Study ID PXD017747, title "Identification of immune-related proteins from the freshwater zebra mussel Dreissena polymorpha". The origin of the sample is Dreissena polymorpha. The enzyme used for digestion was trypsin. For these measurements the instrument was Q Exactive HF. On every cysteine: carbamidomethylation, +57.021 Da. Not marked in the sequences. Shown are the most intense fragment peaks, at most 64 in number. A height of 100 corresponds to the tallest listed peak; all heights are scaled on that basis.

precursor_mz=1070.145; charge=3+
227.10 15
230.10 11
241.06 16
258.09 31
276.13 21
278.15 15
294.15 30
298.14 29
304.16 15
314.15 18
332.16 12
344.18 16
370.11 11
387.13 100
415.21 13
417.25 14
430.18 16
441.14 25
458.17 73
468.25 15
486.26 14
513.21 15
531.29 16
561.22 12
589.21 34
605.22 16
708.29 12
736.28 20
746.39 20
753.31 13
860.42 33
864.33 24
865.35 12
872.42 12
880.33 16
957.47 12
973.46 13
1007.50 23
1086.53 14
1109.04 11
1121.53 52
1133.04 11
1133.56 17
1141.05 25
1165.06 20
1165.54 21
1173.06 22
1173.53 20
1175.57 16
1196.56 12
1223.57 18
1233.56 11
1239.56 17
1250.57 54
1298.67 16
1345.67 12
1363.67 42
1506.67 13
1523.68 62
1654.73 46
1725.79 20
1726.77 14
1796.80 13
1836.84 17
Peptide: CPESMFQPSFLGMESAGIHETTYNSIM[Oxidation]K (toss-up, 55%) / CPESMFQPSFLGM[Oxidation]ESAGIHETTYNSIMK (long shot, 30%)
From protein: Actin (DPMN_146333, A0A9D4F5N1)
Residues: 345-372
Species: Dreissena polymorpha
Interpreted peaks for the leading candidate:
230.10 → a2
258.09 → b2
294.15 → y2
387.13 → b3
872.42 → y7
880.33 → b7
973.46 → y8
1133.04 → y21-CH4SO(2+)
1165.06 → y21(2+)
1175.57 → y10-CH4SO
1239.56 → y10
1345.67 → y12-CH4SO